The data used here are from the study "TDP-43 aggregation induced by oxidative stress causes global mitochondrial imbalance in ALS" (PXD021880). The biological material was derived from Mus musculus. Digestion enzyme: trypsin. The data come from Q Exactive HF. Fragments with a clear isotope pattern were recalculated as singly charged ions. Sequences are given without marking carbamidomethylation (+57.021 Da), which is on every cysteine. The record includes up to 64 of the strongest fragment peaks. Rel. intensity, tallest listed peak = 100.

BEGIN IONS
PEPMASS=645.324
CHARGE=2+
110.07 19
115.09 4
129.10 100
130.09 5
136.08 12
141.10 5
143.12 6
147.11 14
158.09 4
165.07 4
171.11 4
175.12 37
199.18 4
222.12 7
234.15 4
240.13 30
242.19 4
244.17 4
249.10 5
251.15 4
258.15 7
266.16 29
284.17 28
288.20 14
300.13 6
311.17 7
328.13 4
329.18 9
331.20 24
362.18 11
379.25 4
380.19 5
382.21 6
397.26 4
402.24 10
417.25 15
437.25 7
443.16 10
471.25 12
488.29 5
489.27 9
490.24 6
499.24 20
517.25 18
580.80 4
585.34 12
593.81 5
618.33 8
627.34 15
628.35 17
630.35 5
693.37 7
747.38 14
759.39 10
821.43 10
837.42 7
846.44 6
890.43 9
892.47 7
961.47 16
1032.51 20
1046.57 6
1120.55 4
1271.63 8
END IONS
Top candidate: EKAAMEVEAPSK
Match probability: 99%
Also possible: -
Elemental formula: C54H92N14O20S
Theoretical neutral mass: 1288.6333 Da
Measured neutral mass: 1288.633 Da
Order not shown by the fragments: none
Assigned peaks: y1+ 147.11; y2+ 234.15; y3+ 331.20; y4+ 402.24; y6+ 630.35; y7+ 759.39; y8+ 890.43; y9+ 961.47; y10+ 1032.51; y11++ 580.80; b2+ 258.15; b3+ 329.18; b7++ 380.19; y1-H2O+ 129.10; y1-NH3+ 130.09; b2-H2O+ 240.13; b3-H2O+ 311.17; b4-H2O+ 382.21